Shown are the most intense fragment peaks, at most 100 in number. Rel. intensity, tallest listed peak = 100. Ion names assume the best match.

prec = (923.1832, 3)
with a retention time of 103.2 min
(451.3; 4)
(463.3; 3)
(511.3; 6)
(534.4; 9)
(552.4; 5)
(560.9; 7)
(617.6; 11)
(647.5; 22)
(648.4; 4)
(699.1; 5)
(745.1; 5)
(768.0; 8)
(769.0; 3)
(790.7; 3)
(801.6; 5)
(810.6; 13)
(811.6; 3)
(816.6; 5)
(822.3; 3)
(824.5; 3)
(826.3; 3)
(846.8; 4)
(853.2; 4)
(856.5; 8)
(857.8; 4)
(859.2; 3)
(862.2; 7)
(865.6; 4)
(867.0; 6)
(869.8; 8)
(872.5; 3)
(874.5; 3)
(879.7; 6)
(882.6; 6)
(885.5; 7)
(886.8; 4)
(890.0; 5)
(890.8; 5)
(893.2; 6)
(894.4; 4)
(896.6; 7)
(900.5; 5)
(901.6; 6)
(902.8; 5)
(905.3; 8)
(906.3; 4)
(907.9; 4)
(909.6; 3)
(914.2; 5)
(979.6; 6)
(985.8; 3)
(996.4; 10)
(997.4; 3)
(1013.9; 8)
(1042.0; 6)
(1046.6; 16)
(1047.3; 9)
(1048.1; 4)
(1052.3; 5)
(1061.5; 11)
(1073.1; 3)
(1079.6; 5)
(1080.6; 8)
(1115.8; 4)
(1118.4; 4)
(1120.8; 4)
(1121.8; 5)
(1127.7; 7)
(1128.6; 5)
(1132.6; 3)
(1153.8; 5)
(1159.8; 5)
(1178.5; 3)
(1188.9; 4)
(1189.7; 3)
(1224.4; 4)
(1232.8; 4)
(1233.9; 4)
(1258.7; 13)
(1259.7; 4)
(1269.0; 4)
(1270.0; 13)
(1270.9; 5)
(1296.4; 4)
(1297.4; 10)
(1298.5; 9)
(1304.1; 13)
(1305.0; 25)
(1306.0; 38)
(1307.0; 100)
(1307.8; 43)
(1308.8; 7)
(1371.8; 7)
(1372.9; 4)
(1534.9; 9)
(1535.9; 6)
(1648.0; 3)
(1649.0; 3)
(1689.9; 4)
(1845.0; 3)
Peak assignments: y4 (882.6), y6 (1127.7), y7 (1258.7), y8 (1371.8), y9 (1534.9), y9²⁺ (768.0), y10 (1648.0), y10²⁺ (824.5), y14²⁺ (1061.5), y17²⁺ (1188.9), b2 (463.3), b3 (534.4), b4 (647.5), b5 (810.6), b8 (1120.8), b9 (1233.9), b9²⁺ (617.6), b10²⁺ (699.1), b15²⁺ (1159.8), b17²⁺ (1297.4), b4 iso1 (648.4), b5 iso1 (811.6), y6 iso1 (1128.6), y7 iso1 (1259.7), y8 iso1 (1372.9), y9 iso1 (1535.9), y10 iso1 (1649.0)
Sequences that fit:
1. [TMTpro]-SAAIYNPVIYIMMNK[TMTpro]QFR	99%
Modified residues: a TMTpro tag on the N-terminus and a TMTpro tag on K15 | Backbone bonds with an ion: 13 of 17 | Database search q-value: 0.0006 | From protein: Rhodopsin (RHO, P08100) | Precursor neutral mass: 2766.528 Da | Order not fixed by the main ion series: N6-V8, M13-N14, Q16-F17

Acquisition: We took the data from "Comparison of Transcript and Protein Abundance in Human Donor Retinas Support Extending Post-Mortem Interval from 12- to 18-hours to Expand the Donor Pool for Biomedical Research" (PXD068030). The sample material stems from Homo sapiens. Experimental condition: material: retina (macular punch inferior to fovea); mixed in multiplex: post-mortem interval 12 h and 18 h, 7 donors; fraction: high pH fraction 50% acetonitrile. Proteins were subjected to digestion with trypsin. Instrument: Orbitrap Eclipse, CID. Low-resolution MS/MS; allow 0.5 m/z on fragment masses.